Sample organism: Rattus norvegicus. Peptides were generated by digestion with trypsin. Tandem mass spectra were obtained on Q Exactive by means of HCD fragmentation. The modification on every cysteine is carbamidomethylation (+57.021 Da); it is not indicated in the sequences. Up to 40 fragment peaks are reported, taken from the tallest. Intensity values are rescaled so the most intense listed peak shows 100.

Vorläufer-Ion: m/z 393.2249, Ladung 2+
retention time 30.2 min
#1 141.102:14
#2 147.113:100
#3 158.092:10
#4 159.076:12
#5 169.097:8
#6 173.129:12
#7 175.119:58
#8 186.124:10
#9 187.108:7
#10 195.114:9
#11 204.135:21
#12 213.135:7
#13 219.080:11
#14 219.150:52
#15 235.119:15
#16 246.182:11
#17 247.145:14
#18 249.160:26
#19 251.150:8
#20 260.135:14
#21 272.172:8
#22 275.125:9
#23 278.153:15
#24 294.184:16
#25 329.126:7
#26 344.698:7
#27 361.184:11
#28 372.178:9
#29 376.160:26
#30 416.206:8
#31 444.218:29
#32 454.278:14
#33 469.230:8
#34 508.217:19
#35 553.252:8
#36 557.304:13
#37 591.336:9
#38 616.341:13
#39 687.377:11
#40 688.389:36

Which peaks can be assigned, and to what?
y1+ at 147.11, y2-H2O+ at 186.12, y2-NH3+ at 187.11, b2+ at 195.11, y2+ at 204.14, b4++ at 235.12, y6++ at 344.70, int(PHH) at 372.18, y4+ at 454.28, b4+ at 469.23, y5+ at 591.34, y6+ at 688.39

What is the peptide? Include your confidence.
* PPHHLGK | 0.99